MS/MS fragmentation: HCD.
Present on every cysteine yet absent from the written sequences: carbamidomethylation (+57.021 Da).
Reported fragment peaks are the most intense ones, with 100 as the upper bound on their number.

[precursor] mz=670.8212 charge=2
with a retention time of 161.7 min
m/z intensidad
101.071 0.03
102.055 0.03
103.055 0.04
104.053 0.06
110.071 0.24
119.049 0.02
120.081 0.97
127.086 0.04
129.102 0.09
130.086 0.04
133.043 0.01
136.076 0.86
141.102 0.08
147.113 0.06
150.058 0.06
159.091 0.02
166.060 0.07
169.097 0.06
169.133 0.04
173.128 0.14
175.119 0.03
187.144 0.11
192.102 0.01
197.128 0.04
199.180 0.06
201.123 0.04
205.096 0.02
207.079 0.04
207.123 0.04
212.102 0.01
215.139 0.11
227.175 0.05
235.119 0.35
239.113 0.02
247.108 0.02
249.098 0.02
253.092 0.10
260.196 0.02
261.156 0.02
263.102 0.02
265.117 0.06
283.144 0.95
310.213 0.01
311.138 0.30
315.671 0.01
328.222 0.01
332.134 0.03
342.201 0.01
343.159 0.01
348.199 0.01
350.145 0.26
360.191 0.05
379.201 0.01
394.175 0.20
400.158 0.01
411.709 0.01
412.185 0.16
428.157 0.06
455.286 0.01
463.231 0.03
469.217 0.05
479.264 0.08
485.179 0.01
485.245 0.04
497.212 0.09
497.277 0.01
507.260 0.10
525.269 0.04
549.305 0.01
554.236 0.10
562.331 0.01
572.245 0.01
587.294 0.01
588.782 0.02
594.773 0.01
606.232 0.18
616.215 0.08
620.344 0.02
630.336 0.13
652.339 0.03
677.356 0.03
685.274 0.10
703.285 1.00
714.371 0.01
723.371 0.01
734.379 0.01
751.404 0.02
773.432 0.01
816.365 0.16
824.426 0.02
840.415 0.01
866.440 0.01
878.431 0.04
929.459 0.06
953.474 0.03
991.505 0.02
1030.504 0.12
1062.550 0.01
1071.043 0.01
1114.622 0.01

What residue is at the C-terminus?
M, that is, methionine.

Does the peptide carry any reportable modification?
No modification to report.

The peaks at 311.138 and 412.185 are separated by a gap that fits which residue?
A difference of 101.047 is observed; it matches threonine (T), residue mass 101.048.

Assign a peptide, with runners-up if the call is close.
FYTLIPHDFGM (almost certain, 99%)

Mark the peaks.
* 703.285 = y6+
* 120.081 = F immonium
* 283.144 = a2+
* 136.076 = Y immonium
* 235.119 = internal PH
* 311.138 = b2+
* 350.145 = internal PHD
* 110.071 = H immonium
* 394.175 = b3-H2O+
* 606.232 = y5+
* 412.185 = b3+
* 816.365 = y7+
* 1030.504 = y9+
* 187.144 = internal TL-CO
* 215.139 = internal TL
* 253.092 = internal HD
* 554.236 = internal PHDFG
* 685.274 = y6-H2O+
* 507.260 = b4-H2O+
* 497.212 = internal PHDF
* 104.053 = M immonium
* 929.459 = y8+
* 199.180 = internal LI-CO
* 150.058 = y1+
* 265.117 = internal YT
* 227.175 = internal LI
* 207.079 = y2+
* 197.128 = internal TL-H2O
* 207.123 = internal PH-CO
* 485.245 = b8-H2O++
* 525.269 = b4+
* 463.231 = internal IPHD
* 620.344 = b5-H2O+
* 205.096 = internal FG
* 263.102 = internal DF
* 247.108 = internal YT-H2O
* 497.277 = a4+
* 328.222 = internal TLI
* 400.158 = internal HDF
* 587.294 = b10-H2O++
* 310.213 = internal TLI-H2O

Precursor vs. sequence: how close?
The deviation from the calculated m/z of 670.8208 is +0.6 ppm.